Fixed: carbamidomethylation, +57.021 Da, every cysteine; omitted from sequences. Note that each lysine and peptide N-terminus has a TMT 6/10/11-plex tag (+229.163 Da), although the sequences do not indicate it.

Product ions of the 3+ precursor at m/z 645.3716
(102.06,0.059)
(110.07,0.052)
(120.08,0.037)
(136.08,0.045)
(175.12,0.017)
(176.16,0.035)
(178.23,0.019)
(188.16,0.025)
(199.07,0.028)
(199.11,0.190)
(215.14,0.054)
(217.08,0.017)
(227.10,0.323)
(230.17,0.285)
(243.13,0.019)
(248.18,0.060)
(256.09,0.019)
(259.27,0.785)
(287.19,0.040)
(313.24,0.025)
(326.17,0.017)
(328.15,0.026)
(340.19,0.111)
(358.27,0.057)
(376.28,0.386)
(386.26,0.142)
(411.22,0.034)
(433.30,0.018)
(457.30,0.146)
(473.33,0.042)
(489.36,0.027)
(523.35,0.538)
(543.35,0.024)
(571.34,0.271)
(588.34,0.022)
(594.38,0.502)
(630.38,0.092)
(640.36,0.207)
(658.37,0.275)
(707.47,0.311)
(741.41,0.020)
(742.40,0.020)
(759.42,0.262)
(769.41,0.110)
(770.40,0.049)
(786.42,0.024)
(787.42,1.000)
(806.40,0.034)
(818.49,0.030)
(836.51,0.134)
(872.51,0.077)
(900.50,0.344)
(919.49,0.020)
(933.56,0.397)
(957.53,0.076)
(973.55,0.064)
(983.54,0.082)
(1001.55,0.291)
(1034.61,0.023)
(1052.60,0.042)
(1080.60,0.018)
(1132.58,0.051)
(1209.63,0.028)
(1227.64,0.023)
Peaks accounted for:
y1: 376.28
y2: 523.35
y3: 594.38
y4: 707.47
y5: 836.51
y6: 933.56
y7: 1034.61
b1: 287.19
b2: 386.26
b3: 457.30
b4: 571.34
b5: 658.37
b6: 787.42
b7: 900.50
b8: 1001.55
b10: 1227.64
y5-H2O: 818.49
b5-H2O: 640.36
b6-H2O: 769.41
b6-NH3: 770.40
b8-H2O: 983.54
b9-H2O: 1080.60
b10-H2O: 1209.63
a2: 358.27
a4: 543.35
a5: 630.38
a6: 759.42
a7: 872.51
a8: 973.55
int. SE-H2O: 199.07
int. TP: 199.11
int. LT: 215.14
int. SE: 217.08
int. PE: 227.10
int. EL: 243.13
int. TPE: 328.15
int. PEL: 340.19
int. PELA: 411.22
immonium E: 102.06
immonium F: 120.08
cleaved tag: 230.17
Candidate sequences:
* GVANSELTPELAFK (0.99)
Mods: only the fixed ones; Chemical formula: C82[13C]8H146N18[15N]2O26; Monoisotopic mass: 1933.0926 Da; Error: +0.2 ppm; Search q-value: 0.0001; Source protein: Phosphoglucosamine mutase (glmM, O34824); Order not fixed by the main ion series: none

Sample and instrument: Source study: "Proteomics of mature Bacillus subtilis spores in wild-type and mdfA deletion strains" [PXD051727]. Species of origin: Bacillus subtilis PY79. Peptides were generated by digestion with trypsin. The experiment used Orbitrap Fusion as its mass spectrometer.